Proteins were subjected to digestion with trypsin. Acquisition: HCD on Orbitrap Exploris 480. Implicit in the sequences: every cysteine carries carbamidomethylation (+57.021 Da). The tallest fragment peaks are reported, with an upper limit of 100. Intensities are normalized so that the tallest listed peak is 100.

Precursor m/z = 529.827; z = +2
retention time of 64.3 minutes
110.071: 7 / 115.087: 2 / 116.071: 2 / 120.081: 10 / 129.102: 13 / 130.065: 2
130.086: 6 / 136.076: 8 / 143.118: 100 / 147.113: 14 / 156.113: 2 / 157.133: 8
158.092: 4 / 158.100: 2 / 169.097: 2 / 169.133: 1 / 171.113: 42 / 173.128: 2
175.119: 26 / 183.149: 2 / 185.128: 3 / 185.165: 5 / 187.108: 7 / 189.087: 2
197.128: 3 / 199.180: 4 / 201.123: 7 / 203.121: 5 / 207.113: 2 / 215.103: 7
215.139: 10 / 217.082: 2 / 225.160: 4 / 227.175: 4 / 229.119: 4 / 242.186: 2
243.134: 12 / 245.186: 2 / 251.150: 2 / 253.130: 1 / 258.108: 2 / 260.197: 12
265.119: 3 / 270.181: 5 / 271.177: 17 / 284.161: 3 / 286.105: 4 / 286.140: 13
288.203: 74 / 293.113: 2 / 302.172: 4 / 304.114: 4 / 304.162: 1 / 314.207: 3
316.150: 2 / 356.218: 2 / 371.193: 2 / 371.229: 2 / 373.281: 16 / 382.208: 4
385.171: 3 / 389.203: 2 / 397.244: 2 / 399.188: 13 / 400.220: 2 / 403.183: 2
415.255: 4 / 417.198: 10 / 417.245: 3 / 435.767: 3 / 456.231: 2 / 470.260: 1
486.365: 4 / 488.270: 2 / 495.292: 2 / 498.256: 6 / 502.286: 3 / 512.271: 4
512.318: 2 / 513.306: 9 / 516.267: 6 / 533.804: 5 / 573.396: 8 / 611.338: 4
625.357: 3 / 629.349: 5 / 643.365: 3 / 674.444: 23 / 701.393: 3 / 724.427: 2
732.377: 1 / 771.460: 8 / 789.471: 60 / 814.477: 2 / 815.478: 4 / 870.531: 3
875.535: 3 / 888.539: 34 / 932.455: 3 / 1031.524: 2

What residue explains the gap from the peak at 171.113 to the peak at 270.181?
The distance between the peaks is 99.068, which fits the residue mass of valine (V), 99.068.

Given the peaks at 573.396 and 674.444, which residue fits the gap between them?
A gap of 101.048 fits threonine (T), residue mass 101.048.

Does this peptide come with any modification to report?
No modifications to list.

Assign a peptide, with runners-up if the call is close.
GLVDTSILLK
Chance of being right: 0.99

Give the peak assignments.
129.102  y(1)-H2O
130.086  y(1)-NH3
143.118  a(2)
147.113  y(1)
171.113  b(2)
173.128  SI-CO internal
187.108  VD-CO internal
189.087  TS internal
199.180  IL-CO internal
201.123  SI internal
215.103  VD internal
217.082  DT internal
227.175  IL internal
242.186  a(3)
260.197  y(2)
270.181  b(3)
284.161  TSI-H2O internal
286.105  DTS-H2O internal
302.172  TSI internal
304.114  DTS internal
314.207  SIL internal
316.150  VDT internal
373.281  y(3)
403.183  VDTS internal
415.255  TSIL internal
417.198  DTSI internal
435.767  y(8)-H2O(2+)
486.365  y(4)
573.396  y(5)
674.444  y(6)
771.460  y(7)-H2O
789.471  y(7)
870.531  y(8)-H2O
888.539  y(8)

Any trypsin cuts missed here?
Zero.

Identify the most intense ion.
m/z 143.118 represents a(2), namely the first 2 residues (GL), charge 1+, minus CO.

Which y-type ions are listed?
y1, y2, y3, y4, y5, y6, y7 and y8.